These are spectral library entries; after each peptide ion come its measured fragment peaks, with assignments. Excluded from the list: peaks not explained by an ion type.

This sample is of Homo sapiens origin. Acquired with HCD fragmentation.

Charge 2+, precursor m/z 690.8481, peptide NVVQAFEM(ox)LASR
120.081=0.046 "imm. F"
175.119=0.065 "y(1)"
186.124=1.000 "a(2)"
214.119=0.854 "b(2)"
228.134=0.226 "int. VQ"
262.151=0.132 "y(2)"
296.161=0.023 "b(3)-NH3"
299.171=0.066 "int. VQA"
313.187=0.337 "b(3)"
333.187=0.098 "y(3)"
446.276=0.078 "y(4)"
512.283=0.077 "b(5)"
525.754=0.094 "y(9)-H2O++"
529.308=0.059 "y(5)-CH4SO"
593.309=0.096 "y(5)"
658.351=0.094 "y(6)-CH4SO"
722.348=0.149 "y(6)"
805.420=0.238 "y(7)-CH4SO"
869.418=0.369 "y(7)"
876.456=0.371 "y(8)-CH4SO"
940.454=0.538 "y(8)"
1004.515=0.428 "y(9)-CH4SO"
1051.496=0.142 "y(9)-NH3"
1068.519=0.409 "y(9)"
1103.584=0.285 "y(10)-CH4SO"
1167.585=0.283 "y(10)"
Certainty: 0.99

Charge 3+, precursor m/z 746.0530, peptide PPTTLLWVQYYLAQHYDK
110.072=0.111 "imm. H"
129.102=0.234 "y(1)-H2O"
130.086=0.096 "y(1)-NH3"
136.076=1.000 "imm. Y"
147.113=0.148 "y(1)"
159.092=0.243 "imm. W"
185.128=0.080 "int. LA"
215.139=0.086 "int. TL"
228.134=0.139 "int. VQ"
262.140=0.103 "y(2)"
278.151=0.074 "b(3)-H2O"
296.160=0.092 "b(3)"
301.130=0.074 "int. HY"
425.201=0.201 "y(3)"
510.291=0.118 "b(5)"
562.262=0.293 "y(4)"
623.379=0.400 "b(6)"
673.289=0.102 "y(5)-NH3"
690.319=0.128 "y(5)"
761.359=0.571 "y(6)"
781.459=0.073 "a(7)"
791.445=0.076 "b(7)-H2O"
809.458=0.556 "b(7)"
874.442=0.535 "y(7)"
908.524=0.221 "b(8)"
1036.583=0.324 "b(9)"
1037.508=0.408 "y(8)"
1199.641=0.145 "b(10)"
1200.574=0.376 "y(9)"
1328.625=0.089 "y(10)"
Certainty: 0.99